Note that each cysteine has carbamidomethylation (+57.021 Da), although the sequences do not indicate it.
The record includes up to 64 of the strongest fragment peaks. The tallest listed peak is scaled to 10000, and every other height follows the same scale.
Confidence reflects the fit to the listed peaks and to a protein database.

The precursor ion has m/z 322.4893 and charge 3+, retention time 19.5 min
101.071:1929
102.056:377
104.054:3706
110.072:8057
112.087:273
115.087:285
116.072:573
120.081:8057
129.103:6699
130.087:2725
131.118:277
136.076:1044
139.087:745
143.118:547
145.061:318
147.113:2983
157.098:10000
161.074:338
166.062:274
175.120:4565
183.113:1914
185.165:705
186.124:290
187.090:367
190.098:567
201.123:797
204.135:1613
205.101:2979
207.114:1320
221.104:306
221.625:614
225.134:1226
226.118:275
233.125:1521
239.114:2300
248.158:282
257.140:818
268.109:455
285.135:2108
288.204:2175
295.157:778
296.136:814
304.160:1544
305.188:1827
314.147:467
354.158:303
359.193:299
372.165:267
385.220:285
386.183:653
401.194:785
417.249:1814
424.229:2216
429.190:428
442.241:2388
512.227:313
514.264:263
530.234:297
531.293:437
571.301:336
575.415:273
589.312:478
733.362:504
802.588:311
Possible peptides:
1) TMGSFHTGK (firm, 99%)
Modified residues: none | Elemental formula: C41H64N12O13S | Calculated monoisotopic mass: 964.4437 Da | Precursor error: +2.5 ppm | Share of listed intensity explained: 57% | Bonds covered: 7 of 8 | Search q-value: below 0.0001 | Order taken from the database: T1-M2
Peak assignments: 147.113: y1 | 204.135: y2 | 305.188: y3 | 442.241: y4 | 221.625: y4 2+ | 589.312: y5 | 295.157: y5 2+ | 226.118: y6 3+ | 733.362: y7 | 129.103: y1-H2O | 130.087: y1-NH3 | 186.124: y2-H2O | 424.229: y4-H2O | 571.301: y5-H2O | 205.101: a2 | 145.061: int GS | 221.104: int HT-H2O | 239.114: int HT | 257.140: int FH-CO | 285.135: int FH | 296.136: int HTG | 386.183: int FHT | 429.190: int GSFH | 104.054: immonium M | 110.072: immonium H | 120.081: immonium F

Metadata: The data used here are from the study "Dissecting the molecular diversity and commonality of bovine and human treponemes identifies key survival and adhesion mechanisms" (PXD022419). Conditions of this sample: material: cell pellet. Proteins were subjected to digestion with trypsin. Tandem mass spectra were obtained on Q Exactive.